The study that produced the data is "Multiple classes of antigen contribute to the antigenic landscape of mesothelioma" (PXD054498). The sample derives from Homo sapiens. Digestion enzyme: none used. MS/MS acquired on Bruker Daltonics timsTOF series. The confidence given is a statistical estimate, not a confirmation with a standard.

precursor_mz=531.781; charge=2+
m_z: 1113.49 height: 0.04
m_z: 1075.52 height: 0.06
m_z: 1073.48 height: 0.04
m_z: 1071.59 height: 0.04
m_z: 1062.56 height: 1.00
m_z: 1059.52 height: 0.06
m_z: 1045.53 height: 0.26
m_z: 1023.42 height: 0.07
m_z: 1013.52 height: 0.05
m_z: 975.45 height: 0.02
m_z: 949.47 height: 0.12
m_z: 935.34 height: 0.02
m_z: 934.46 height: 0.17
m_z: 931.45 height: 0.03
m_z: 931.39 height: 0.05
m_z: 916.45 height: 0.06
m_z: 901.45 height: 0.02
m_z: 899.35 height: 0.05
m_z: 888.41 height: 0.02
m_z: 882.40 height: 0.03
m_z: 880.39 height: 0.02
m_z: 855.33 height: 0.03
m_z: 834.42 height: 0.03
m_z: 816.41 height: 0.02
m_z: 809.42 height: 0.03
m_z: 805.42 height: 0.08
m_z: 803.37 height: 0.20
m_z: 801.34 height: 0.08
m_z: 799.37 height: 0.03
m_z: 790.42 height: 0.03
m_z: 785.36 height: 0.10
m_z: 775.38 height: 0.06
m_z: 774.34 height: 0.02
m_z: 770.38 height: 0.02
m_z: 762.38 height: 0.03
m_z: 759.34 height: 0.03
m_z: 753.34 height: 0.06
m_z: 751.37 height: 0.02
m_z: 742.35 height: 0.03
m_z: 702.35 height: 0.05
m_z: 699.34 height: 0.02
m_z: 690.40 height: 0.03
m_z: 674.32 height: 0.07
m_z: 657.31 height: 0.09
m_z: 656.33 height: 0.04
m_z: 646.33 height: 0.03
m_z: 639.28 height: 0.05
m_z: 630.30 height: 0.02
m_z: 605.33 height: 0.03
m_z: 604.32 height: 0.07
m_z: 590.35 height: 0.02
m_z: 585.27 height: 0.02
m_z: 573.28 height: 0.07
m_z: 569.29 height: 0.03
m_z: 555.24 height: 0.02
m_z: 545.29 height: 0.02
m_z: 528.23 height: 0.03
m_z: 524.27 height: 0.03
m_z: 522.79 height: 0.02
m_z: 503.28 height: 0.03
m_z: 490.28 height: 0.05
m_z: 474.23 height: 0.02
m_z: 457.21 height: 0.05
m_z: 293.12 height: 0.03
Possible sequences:
  KEDTVTEKL	confident, 99%
PTMs: none
Theoretical neutral mass: 1061.5605 Da
Backbone bonds with an ion: 5 of 8
Organism: Homo sapiens
Precursor neutral mass: 1061.547 Da
Stretches of unproven order: T4-V5, T6-E7, K8-L9
Assigned peaks: y4 490.28, prec-H2O++ 522.79, a5 545.29, b5 573.28, b6-H2O 656.33, b6-NH3 657.31, y6 690.40, a7 775.38, b7-H2O 785.36, b7 803.37, y7 805.42, y8-H2O 916.45, y8 934.46, prec 1062.56